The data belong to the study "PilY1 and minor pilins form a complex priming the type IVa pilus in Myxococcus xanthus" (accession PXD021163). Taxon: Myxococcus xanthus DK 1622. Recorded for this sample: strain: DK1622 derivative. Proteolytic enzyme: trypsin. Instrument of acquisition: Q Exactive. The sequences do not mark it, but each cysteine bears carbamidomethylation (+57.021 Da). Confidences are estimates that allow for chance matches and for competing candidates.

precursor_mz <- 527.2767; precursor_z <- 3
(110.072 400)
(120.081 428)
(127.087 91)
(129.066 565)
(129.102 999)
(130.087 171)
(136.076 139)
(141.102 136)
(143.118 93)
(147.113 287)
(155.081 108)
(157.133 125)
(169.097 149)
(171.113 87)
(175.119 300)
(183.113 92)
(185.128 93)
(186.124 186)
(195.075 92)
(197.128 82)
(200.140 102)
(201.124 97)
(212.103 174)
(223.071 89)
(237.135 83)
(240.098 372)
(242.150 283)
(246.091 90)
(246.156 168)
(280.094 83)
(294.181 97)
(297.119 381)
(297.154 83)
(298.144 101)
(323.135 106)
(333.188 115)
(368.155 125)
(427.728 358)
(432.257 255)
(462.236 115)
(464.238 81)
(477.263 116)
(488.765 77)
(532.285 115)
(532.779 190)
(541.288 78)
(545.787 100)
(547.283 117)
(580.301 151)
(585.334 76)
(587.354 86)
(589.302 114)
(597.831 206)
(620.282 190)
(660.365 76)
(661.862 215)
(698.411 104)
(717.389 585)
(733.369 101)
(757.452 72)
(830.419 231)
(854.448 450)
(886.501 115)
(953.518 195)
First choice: EQGALQVHGLDVSAR (99%)
Share of listed intensity explained: 52%
Backbone bonds with an ion: 12 of 14
Protein's organism: Myxococcus xanthus
Neutral mass: 1578.808 Da
Ion assignments: 175.119 (y1), 246.156 (y2), 333.188 (y3), 432.257 (y4), 547.283 (y5), 660.365 (y6), 717.389 (y7), 854.448 (y8), 427.728 (y8^2+), 953.518 (y9), 477.263 (y9^2+), 541.288 (y10^2+), 597.831 (y11^2+), 661.862 (y13^2+), 532.285 (y10-H2O^2+), 532.779 (y10-NH3^2+), 240.098 (b2-H2O), 297.119 (b3-H2O), 368.155 (b4-H2O), 129.066 (GA internal), 143.118 (GL-CO internal), 157.133 (AL-CO internal), 171.113 (GL internal), 185.128 (AL internal), 237.135 (VH internal), 242.150 (LQ internal), 110.072 (Imm-H)